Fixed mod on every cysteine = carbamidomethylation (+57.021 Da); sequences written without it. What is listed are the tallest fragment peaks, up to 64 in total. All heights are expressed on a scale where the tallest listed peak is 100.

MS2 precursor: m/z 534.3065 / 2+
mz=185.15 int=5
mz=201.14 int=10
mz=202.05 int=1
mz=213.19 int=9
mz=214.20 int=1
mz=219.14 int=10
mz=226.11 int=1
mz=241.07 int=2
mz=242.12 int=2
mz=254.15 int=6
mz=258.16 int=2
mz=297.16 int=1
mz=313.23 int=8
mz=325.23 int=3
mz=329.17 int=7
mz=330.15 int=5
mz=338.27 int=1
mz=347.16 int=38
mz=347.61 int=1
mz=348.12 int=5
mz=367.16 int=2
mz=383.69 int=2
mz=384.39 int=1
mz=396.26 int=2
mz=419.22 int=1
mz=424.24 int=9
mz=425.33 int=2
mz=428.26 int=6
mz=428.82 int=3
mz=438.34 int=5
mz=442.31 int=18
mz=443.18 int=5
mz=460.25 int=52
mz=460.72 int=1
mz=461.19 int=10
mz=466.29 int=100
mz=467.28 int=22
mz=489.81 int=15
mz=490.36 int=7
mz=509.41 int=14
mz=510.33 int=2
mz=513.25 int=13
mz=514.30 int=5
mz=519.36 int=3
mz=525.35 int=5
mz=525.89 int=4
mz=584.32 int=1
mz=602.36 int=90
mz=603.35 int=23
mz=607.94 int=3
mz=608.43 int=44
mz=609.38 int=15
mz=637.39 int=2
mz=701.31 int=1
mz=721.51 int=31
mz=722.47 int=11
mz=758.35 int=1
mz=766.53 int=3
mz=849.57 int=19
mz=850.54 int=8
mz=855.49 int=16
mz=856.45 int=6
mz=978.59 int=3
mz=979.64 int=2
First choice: VLPGVAALQEA
P(correct): 99%
Molecular formula: C48H82N12O15; Monoisotopic mass: 1066.6023 Da; Mass error: -3.6 ppm; Intensity explained: 82%; From protein: Phosphoglycerate kinase (AB1Y20_022475, A0AB34JJ34); Location: 474-484
Marked peaks:
185.15  a2
201.14  y2-H2O
213.19  b2
219.14  y2
329.17  y3-H2O
347.16  y3
438.34  a5
442.31  y4-H2O
460.25  y4
466.29  b5
467.28  b5 iso1
509.41  a6
513.25  y5-H2O
519.36  b6-H2O
525.35  prec-H2O++
584.32  y6-H2O
602.36  y6
603.35  y6 iso1
608.43  b7
609.38  b7 iso1
721.51  b8
722.47  b8 iso1
849.57  b9
850.54  b9 iso1
855.49  y9
856.45  y9 iso1
978.59  b10
979.64  b10 iso1

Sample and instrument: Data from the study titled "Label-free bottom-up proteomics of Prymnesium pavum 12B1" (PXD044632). Organism of origin: Prymnesium parvum. Sample details: strain: 12B1; material: lyophilized cell pellet; extract: tryptic peptides (urea/SDS lysate). Digestion protease: trypsin. Instrument and fragmentation method: Orbitrap Fusion, CID. MS2 resolution: low (0.5 m/z tolerance).